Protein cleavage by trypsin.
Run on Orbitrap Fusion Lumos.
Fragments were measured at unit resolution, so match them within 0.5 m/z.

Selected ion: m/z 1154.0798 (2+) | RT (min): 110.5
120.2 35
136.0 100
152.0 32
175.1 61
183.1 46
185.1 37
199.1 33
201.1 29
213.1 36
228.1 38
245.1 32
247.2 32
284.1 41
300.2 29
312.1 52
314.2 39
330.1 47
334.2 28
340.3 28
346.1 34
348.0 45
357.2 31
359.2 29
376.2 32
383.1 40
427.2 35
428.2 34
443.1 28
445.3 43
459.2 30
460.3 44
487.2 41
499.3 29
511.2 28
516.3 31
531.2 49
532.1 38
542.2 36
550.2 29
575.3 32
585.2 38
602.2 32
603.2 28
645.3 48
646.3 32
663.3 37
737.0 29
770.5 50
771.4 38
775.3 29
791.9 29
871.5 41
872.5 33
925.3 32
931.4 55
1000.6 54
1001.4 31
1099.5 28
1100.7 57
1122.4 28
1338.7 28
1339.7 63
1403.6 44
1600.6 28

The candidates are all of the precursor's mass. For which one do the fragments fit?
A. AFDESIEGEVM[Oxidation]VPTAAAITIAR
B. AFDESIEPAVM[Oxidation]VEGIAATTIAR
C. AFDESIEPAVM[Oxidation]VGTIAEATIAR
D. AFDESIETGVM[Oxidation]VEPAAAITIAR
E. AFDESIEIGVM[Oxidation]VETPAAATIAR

E fits best. b and y ion matches: 8 for A, 7 for B, 8 for C, 7 for D and 13 for E.

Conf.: high
Interpreted peaks: 175.1 y1; 1000.6 y10; 770.5 y8; 531.2 y5; 645.3 b6-H2O; 460.3 y4; 445.3 b4-H2O; 871.5 y9; 228.1 y2-H2O; 663.3 b6; 120.2 imm. F; 1001.4 y10 M+1; 201.1 b2-H2O; 550.2 b5; 359.2 y3; 1099.5 y11; 334.2 b3